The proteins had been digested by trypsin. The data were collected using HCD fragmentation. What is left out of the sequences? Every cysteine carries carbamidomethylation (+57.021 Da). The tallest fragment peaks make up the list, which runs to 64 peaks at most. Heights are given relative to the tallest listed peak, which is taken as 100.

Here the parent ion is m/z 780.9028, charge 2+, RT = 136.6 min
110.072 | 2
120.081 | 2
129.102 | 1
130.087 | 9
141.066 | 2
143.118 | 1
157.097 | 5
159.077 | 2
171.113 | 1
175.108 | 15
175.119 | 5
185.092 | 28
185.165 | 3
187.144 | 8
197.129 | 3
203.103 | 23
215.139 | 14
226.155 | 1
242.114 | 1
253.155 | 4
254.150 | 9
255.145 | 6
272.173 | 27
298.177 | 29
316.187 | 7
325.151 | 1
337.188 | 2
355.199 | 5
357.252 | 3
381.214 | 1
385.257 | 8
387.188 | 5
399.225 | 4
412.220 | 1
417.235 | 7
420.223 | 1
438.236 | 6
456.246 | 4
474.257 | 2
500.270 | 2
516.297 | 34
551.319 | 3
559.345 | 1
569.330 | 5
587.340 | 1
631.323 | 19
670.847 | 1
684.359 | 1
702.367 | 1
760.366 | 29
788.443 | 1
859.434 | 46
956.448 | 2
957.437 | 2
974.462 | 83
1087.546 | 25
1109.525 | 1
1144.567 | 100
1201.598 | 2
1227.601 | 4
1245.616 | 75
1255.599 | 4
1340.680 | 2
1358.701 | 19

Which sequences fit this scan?
TTLTGLDVQ(deam)DMLPR
Match confidence: very high, 99%
Alternatives: -

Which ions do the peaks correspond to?
y1 (175.119), y2 (272.173), y3 (385.257), y4 (516.297), y5 (631.323), y6 (760.366), y7 (859.434), y8 (974.462), y9 (1087.546), y10 (1144.567), y11 (1245.616), y12 (1358.701), b2 (203.103), b3 (316.187), b4 (417.235), b5 (474.257), b6 (587.340), b7 (702.367), y2-NH3 (255.145), y8-H2O (956.448), y8-NH3 (957.437), y11-H2O (1227.601), y12-H2O (1340.680), y12-H2O(2+) (670.847), b2-H2O (185.092), b3-H2O (298.177), b4-H2O (399.225), b5-H2O (456.246), b6-H2O (569.330), b7-H2O (684.359), a2 (175.108), a6 (559.345), internal TG-H2O (141.066), internal GL-CO (143.118), internal TG (159.077), internal GL (171.113), internal TL-CO (187.144), internal TL-H2O (197.129), internal TL (215.139), internal TGLD (387.188)

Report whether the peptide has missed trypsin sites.
Count: 0.

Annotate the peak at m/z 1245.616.
m/z 1245.616 represents y11, namely the last 11 residues (TGLDVQDMLPR), charge 1+.

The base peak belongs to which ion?
m/z 1144.567 is labelled y10, which refers to the last 10 residues (GLDVQDMLPR), charge 1+.